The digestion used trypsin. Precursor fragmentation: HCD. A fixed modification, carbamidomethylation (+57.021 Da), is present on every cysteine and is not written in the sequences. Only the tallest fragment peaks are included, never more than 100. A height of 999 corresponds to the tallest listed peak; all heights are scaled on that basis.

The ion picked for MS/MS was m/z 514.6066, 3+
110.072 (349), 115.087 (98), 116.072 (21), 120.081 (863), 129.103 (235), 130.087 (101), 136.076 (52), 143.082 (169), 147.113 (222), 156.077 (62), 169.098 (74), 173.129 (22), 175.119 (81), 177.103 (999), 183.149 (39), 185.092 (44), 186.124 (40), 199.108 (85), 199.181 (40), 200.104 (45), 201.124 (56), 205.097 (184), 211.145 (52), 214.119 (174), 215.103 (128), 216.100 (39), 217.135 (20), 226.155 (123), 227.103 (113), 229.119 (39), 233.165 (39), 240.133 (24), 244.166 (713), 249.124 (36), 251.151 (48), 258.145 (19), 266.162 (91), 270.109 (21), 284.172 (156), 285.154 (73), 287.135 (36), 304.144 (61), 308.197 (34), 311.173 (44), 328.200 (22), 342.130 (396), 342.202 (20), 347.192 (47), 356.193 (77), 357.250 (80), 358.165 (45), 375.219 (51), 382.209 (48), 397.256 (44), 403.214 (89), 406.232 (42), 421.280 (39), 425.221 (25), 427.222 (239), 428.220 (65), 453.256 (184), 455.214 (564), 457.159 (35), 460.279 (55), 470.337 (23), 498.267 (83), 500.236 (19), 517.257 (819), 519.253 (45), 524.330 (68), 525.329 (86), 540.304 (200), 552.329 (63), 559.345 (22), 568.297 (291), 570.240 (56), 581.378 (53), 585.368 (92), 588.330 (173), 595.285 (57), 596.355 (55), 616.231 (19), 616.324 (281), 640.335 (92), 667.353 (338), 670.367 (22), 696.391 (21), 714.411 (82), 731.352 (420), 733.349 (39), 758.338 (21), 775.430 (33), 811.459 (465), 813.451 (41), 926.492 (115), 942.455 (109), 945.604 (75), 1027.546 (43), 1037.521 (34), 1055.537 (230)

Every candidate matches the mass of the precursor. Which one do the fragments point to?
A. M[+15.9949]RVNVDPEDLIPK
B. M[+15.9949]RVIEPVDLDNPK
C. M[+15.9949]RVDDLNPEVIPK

The answer is M[+15.9949]RVNVDPEDLIPK, option A. The b and y ions that match come to 14 for A, 4 for B and 6 for C.

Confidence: confident, 99%
Explained peaks:
- b4, 517.257
- y2, 244.166
- int. PEDL, 455.214
- y7, 811.459
- b6, 731.352
- int. DPE, 342.130
- b6-64, 667.353
- int. PEDLI, 568.297
- b5, 616.324
- y1-18, 129.103
- y1, 147.113
- b4-64, 453.256
- a5, 588.330
- y2-18, 226.155
- y8, 926.492
- y1-17, 130.087
- y5, 585.368
- b3, 403.214
- y6, 714.411
- y3, 357.250
- b5-64, 552.329
- b2, 304.144
- a3, 375.219
- int. EDL, 358.165
- y7(2+), 406.232
- int. DPED, 457.159
- y4, 470.337
- y6-18, 696.391
- int. DLI, 342.202
- b4-17, 500.236